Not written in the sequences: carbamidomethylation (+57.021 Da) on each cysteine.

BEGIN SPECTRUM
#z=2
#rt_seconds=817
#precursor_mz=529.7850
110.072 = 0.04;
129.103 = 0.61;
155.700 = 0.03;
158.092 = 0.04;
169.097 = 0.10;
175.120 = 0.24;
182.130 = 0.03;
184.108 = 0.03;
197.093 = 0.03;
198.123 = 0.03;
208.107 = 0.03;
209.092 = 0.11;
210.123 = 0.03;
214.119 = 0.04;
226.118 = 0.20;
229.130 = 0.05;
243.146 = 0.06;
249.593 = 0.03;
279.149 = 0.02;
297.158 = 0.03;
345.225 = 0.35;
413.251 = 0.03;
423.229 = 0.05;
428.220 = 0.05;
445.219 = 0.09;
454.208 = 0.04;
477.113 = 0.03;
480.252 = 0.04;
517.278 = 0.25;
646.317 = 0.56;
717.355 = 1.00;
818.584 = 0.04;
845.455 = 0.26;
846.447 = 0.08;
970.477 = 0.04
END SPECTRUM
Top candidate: VNKAEGDVAR [almost certain]
Precursor error: +3.6 ppm; Source protein: Protein HflK (HMPREF9195_02293, A0AA87TE12); Precursor neutral mass: 1057.555 Da; Residues whose order the peaks leave open: G6-D7, V8-A9
Matched peaks:
  717.355 y7
  646.317 y6
  345.225 y3
  845.455 y8
  517.278 y5
  175.120 y1
  243.146 int NK
  423.229 y8(2+)
  229.130 y2-NH3
  214.119 b2
  480.252 y9(2+)
  158.092 y1-NH3
  413.251 b4
  197.093 b2-NH3

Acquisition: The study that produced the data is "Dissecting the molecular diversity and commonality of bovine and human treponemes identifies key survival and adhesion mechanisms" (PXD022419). Recorded for this sample: material: cell pellet. Enzyme used for proteolysis: trypsin. Instrument used: Q Exactive.